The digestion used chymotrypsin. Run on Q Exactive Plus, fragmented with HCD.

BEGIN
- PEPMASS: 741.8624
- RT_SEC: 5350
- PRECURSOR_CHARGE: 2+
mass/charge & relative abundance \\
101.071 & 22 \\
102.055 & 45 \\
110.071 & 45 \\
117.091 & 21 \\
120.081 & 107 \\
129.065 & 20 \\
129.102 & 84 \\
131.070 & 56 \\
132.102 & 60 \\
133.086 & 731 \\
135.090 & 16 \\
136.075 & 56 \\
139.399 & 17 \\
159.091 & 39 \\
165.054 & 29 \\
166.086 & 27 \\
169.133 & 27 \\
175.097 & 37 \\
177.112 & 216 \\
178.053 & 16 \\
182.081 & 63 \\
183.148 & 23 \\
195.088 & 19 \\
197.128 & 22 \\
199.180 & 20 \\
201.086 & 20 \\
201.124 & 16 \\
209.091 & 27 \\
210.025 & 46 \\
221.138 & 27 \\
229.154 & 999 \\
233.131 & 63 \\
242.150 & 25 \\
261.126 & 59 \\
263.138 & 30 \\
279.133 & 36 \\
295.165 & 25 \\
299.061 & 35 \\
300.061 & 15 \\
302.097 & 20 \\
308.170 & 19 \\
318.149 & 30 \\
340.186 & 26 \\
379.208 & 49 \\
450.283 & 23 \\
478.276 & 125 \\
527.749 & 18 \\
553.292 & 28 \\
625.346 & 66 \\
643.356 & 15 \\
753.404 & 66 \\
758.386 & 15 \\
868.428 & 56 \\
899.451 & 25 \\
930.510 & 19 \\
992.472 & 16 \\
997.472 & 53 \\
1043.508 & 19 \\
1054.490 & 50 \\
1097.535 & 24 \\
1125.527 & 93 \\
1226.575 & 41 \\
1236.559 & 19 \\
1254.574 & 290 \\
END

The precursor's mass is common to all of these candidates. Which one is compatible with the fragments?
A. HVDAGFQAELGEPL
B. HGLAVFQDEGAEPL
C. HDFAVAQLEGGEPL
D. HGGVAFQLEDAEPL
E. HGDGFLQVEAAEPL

It's B: HGLAVFQDEGAEPL.

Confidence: 99%
Ion assignments: imm. Q at 101.07, imm. E at 102.06, imm. H at 110.07, imm. F at 120.08, int GA at 129.07, y1 at 132.10, b2 at 195.09, int AE at 201.09, y2 at 229.15, int GLA at 242.15, int DEG at 302.10, b3 at 308.17, y3-18 at 340.19, b4 at 379.21, a5 at 450.28, b5 at 478.28, b10^2 at 527.75, b6 at 625.35, b7 at 753.40, b8 at 868.43, b9 at 997.47, b10 at 1054.49, a11 at 1097.54, b11 at 1125.53, a12 at 1226.58, b12-18 at 1236.56, b12 at 1254.57